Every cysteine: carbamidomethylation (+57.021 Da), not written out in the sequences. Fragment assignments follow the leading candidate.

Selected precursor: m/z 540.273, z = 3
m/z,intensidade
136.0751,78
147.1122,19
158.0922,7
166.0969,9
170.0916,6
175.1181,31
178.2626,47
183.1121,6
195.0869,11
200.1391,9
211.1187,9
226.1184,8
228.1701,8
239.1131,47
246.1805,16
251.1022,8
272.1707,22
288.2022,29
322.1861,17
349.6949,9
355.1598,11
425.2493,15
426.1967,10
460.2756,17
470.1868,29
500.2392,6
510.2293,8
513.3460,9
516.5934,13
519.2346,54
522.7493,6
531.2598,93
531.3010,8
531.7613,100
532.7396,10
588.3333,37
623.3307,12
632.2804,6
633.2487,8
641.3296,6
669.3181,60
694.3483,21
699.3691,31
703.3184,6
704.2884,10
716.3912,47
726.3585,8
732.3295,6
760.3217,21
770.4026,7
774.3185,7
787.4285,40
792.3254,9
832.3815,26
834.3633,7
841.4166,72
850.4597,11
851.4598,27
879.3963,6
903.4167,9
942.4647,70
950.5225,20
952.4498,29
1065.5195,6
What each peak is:
- y1 +K, 147.1122
- y2 +V, 246.1805
- y4 +DV, 460.2756
- y5 +Q, 588.3333
- y6 +Q, 716.3912
- y7 +A, 787.4285
- y9 +DY, 1065.5195
- b2 +KA, 200.1391
- b5 +PGA, 425.2493
- b7 +ED, 669.3181
- b8 +Y, 832.3815
- b9 +A, 903.4167
- y2-H2O, 228.1701
- y6-NH3, 699.3691
- y6-H2O²⁺, 349.6949
- y7-NH3, 770.4026
- b2-NH3, 183.1121
- internal APG, 226.1184
- internal PGAE, 355.1598
- internal PGAED, 470.1868
- internal PGAEDY, 633.2487
- immonium Y, 136.0751
Best match: KAPGAEDYAQQDVVK
Reliability: 99%
Runners-up: n/a
Modified residues: none; Calculated mass: 1617.7999 Da; Bond coverage: 10 of 14; Termini: one end was not made by the enzyme; Stretches of unproven order: K1-A2, P3-A5, D12-V13

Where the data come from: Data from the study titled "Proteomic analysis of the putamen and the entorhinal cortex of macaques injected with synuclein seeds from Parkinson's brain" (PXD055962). Putamen and entorhinal cortex patches lysed in RIPA; 5 µg protein short SDS-PAGE, in-gel trypsin digestion, peptide extraction; label-free LC-MS/MS on Orbitrap Fusion Lumos. The sample: organism: Papio (baboon). Protease: trypsin. Fragmentation was carried out by HCD, with Orbitrap Fusion Lumos as the instrument.